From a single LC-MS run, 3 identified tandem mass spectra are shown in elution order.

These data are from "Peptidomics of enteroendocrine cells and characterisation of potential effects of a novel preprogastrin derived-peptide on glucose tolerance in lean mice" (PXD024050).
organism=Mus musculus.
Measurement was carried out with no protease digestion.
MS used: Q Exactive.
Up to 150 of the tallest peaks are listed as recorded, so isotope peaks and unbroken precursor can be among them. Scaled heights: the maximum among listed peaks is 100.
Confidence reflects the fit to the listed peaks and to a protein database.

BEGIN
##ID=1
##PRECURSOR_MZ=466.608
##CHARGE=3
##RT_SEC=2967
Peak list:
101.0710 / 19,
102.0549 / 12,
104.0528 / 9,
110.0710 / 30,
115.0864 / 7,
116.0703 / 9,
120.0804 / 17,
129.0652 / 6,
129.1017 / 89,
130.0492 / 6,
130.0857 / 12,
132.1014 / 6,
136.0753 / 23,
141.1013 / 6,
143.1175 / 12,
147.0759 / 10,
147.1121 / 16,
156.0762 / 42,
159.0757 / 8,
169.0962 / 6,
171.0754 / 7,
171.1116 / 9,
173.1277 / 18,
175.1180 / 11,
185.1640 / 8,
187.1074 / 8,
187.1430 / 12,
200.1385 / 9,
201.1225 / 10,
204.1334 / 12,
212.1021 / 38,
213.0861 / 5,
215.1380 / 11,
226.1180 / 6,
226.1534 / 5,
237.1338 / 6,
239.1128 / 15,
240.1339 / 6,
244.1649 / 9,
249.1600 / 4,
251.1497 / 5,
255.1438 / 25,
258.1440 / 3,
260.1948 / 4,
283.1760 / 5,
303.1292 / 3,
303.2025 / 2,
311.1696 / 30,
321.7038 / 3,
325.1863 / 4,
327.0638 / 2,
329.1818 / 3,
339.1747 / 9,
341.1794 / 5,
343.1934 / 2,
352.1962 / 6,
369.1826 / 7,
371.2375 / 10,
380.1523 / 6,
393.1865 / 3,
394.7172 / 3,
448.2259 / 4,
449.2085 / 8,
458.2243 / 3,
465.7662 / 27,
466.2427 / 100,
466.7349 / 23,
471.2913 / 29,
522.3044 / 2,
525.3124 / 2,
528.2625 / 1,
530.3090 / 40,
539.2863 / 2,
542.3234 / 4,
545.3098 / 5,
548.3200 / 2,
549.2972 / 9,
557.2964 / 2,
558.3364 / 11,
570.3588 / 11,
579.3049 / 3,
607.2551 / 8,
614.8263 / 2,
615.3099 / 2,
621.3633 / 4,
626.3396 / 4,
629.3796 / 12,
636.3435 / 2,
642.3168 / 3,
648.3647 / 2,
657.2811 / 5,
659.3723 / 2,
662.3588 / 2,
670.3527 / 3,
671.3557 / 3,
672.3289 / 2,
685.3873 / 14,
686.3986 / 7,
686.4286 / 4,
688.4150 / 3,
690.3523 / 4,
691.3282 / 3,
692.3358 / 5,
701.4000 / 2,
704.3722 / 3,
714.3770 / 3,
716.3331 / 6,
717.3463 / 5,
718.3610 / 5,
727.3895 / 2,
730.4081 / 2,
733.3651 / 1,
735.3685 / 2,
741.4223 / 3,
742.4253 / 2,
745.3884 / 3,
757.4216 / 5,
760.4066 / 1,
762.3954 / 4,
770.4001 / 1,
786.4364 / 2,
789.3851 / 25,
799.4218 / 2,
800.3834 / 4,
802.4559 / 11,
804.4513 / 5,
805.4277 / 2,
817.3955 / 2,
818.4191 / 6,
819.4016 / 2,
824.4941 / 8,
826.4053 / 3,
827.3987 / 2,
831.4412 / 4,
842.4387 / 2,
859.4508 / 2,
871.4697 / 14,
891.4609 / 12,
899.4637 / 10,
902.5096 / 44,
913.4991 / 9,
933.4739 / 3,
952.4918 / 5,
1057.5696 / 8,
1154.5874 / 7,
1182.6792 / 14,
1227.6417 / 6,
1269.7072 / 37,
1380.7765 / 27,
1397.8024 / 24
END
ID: KSSATVGPKAPAVGK (prob. 0.90)
Ion assignments: y1-H2O = 129.1017; y1-NH3 = 130.0857; y1 = 147.1121; y2-NH3 = 187.1074; y2 = 204.1334; y3 = 303.2025; b5-NH3 = 458.2243; y5 = 471.2913; y6 = 542.3234; y9 = 824.4941; y13 = 1182.6792; y14 = 1269.7072; prec = 1397.8024

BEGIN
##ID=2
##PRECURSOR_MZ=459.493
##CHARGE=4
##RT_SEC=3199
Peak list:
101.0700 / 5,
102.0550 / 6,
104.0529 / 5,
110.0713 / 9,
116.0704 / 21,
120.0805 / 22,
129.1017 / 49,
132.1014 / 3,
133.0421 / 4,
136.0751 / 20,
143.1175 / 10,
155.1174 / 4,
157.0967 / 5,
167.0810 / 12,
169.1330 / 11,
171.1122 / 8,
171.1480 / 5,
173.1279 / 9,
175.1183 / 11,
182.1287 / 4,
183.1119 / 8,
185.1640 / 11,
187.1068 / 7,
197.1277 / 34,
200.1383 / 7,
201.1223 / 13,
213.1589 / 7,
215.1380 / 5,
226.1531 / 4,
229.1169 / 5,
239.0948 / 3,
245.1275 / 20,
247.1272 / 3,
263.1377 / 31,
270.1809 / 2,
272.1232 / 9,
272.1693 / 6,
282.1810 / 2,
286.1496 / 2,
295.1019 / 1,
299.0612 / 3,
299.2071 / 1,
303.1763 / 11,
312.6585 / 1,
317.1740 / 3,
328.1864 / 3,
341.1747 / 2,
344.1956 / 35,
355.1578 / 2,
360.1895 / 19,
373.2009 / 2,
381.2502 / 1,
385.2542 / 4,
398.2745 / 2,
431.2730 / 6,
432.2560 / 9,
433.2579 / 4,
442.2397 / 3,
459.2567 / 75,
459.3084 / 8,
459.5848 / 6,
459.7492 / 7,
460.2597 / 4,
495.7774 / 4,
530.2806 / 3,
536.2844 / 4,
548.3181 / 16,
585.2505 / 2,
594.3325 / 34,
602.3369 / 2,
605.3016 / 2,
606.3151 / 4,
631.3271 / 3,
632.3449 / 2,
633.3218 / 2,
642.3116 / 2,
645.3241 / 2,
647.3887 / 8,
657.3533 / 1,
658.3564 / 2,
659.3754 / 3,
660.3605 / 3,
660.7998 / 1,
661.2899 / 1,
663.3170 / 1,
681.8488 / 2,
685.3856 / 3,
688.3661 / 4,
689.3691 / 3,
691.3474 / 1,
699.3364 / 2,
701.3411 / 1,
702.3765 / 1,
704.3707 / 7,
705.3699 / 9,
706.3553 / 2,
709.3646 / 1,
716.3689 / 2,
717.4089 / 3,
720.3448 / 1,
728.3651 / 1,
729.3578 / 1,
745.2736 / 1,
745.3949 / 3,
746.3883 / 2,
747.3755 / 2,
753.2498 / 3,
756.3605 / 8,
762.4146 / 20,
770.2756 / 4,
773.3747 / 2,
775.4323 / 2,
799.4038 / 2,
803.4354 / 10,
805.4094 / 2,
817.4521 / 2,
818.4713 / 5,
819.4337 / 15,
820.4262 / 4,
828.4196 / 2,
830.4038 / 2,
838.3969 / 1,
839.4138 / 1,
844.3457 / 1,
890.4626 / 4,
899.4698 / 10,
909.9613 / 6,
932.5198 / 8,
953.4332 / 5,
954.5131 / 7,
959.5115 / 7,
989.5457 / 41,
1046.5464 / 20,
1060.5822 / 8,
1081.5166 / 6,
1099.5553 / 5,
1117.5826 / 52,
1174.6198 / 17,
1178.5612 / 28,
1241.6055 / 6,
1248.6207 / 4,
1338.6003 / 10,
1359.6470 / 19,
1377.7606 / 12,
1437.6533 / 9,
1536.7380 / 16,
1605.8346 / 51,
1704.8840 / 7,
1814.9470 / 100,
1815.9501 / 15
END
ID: KAVVVC[Carbamidomethyl]PKDEDYKQR (prob. 0.99)
Ion assignments: imm. Q = 101.0700; imm. E = 102.0550; imm. C(cam) = 133.0421; imm. Y = 136.0751; y1 = 175.1183; b2-H2O = 182.1287; b2-NH3 = 183.1119; b2 = 200.1383; b3-NH3 = 282.1810; y2-NH3 = 286.1496; b3 = 299.2071; y2 = 303.1763; b4-NH3 = 381.2502; b4 = 398.2745; y3 = 431.2730; y4 = 594.3325; y10-H2O++ = 660.7998; y10-NH3++ = 661.2899; y5-H2O = 691.3474; y5 = 709.3646; y6 = 838.3969; y7 = 953.4332; y8 = 1081.5166; y9 = 1178.5612; b11 = 1241.6055; y10 = 1338.6003; y11 = 1437.6533; y12 = 1536.7380

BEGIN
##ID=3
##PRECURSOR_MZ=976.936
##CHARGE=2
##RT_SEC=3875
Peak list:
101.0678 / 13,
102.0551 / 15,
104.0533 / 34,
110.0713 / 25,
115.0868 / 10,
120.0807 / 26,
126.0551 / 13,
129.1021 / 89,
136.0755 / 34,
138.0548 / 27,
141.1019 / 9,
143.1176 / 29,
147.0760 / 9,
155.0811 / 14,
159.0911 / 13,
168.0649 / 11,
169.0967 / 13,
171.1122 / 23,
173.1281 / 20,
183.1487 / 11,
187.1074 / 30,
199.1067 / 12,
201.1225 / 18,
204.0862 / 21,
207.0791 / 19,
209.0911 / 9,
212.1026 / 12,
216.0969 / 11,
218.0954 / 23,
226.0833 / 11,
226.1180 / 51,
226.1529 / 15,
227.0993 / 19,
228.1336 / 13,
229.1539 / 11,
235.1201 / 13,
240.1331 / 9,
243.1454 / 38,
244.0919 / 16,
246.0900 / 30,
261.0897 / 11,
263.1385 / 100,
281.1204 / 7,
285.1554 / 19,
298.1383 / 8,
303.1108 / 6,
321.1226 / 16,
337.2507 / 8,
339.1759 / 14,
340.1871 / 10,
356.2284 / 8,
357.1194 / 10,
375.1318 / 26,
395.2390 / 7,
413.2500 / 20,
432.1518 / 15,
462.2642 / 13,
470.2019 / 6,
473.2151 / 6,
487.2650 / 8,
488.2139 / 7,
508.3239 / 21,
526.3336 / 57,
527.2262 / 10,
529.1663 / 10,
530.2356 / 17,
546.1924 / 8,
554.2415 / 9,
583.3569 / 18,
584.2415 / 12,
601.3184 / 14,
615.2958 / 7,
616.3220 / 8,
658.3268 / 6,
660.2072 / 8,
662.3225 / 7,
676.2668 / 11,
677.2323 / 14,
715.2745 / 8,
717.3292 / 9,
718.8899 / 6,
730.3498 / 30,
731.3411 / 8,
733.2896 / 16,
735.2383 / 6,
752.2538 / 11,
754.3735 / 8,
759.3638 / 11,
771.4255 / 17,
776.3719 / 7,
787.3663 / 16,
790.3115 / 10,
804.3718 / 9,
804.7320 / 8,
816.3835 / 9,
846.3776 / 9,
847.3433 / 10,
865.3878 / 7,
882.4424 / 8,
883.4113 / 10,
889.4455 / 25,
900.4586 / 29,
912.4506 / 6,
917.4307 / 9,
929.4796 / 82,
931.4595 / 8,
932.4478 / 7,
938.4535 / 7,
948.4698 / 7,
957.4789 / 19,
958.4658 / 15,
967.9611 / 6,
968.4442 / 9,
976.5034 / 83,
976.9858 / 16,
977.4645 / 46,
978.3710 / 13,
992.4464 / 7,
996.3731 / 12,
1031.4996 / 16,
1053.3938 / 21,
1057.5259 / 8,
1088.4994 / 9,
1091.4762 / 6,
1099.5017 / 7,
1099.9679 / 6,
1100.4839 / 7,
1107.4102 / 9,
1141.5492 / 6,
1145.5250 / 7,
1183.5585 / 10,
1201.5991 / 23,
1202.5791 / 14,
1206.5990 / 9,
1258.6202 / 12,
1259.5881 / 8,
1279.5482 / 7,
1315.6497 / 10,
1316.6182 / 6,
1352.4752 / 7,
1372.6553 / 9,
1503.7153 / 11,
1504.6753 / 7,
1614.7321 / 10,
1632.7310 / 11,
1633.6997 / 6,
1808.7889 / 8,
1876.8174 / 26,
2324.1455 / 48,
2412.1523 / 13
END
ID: GINKIGGMEGPFGGGMENMG (prob. 0.99)
Ion assignments: imm. E = 102.0551; imm. M = 104.0533; imm. F = 120.0807; a2 = 143.1176; b2 = 171.1122; y2 = 207.0791; internal IGG = 228.1336; internal GGM = 246.0900; b3 = 285.1554; y3-H2O = 303.1108; y3 = 321.1226; internal INK = 356.2284; internal MEN-H2O = 357.1194; internal MEN = 375.1318; b4-H2O = 395.2390; b4 = 413.2500; y4-H2O = 432.1518; b5-H2O = 508.3239; b5 = 526.3336; b6 = 583.3569; b14++ = 658.3268; y7-H2O = 677.2323; y8-NH3 = 735.2383; b8 = 771.4255; b18-NH3++ = 865.3878; b9-H2O = 882.4424; b9 = 900.4586; a10 = 929.4796; b10 = 957.4789; b12 = 1201.5991; b13 = 1258.6202; b14 = 1315.6497; b15 = 1372.6553; b16 = 1503.7153; b17-H2O = 1614.7321; b17 = 1632.7310